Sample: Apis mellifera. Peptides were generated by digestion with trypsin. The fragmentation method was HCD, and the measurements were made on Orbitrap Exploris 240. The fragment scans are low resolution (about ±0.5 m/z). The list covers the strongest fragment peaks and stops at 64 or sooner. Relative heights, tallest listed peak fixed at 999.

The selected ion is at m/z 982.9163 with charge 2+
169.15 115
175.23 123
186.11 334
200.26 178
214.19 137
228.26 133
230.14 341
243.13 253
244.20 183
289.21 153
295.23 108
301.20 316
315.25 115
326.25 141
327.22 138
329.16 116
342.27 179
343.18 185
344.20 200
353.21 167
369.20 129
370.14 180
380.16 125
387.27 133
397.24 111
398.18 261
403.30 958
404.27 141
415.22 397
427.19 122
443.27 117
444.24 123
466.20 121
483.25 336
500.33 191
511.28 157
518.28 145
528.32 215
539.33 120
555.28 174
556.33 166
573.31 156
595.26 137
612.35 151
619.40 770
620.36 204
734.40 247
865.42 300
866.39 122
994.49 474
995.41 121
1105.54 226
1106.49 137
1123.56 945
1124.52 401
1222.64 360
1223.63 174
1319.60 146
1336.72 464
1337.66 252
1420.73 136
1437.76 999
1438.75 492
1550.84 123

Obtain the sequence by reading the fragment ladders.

Precursor m/z 982.9163, charge 2+, neutral mass 1963.818 Da.

y-ion series, C-terminus onward, starting at 19.018 (water plus a proton):
y1 175.23: +156.21 = R
y(n) 289.21: +113.98 = perhaps N, or G + G
y(n) 403.30: +114.09 = N
y(n) 518.28: +114.98 = D
y(n) 619.40: +101.12 = T
y(n) 734.40: +115.00 = D
y(n) 865.42: +131.02 = M
y(n) 994.49: +129.07 = E
y(n) 1123.56: +129.07 = E
y(n) 1222.64: +99.08 = V
y(n) 1336.72: +114.08 = N
y(n) 1437.76: +101.04 = T
y(n) 1550.84: +113.08 = L/I
Gap from the last y ion to MH+: 413.99 = a gap, left open

b series, N-terminal end first, starting from the mass of a proton (1.007):
b2 186.11: +185.10 = maybe A + N, or G + K/Q; order not shown
b3 301.20: +115.09 = D
b4 415.22: +114.02 = N
b5 528.32: +113.10 = L/I

Putting the steps together: {185.10}DNLTNVEEMDTDN{113.98}R. This is not a full sequence. Leu and Ile weigh the same, so both are written L.

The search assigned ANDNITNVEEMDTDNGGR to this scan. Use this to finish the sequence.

The gap of 185.10 is AN, calculated 185.080.
The gap of 113.98 is GG, calculated 114.043.
Total: 1963.818 Da calculated, 1963.818 Da from the precursor.

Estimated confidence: 99%
Fragment matches: 169.15 = b2-NH3; 175.23 = y1; 186.11 = b2; 214.19 = y2-H2O; 289.21 = y3; 301.20 = b3; 387.27 = a4; 397.24 = b4-H2O; 398.18 = b4-NH3; 403.30 = y4; 404.27 = y4+i; 415.22 = b4; 500.33 = a5 or y5-H2O; 511.28 = b5-NH3; 518.28 = y5; 528.32 = b5; 612.35 = b6-NH3; 619.40 = y6; 620.36 = y6+i; 734.40 = y7; 865.42 = y8; 866.39 = y8+i; 994.49 = y9; 995.41 = y9+i; 1105.54 = y10-H2O; 1123.56 = y10; 1124.52 = y10+i; 1222.64 = y11; 1223.63 = y11+i; 1319.60 = y12-NH3; 1336.72 = y12; 1337.66 = y12+i; 1437.76 = y13; 1438.75 = y13+i; 1550.84 = y14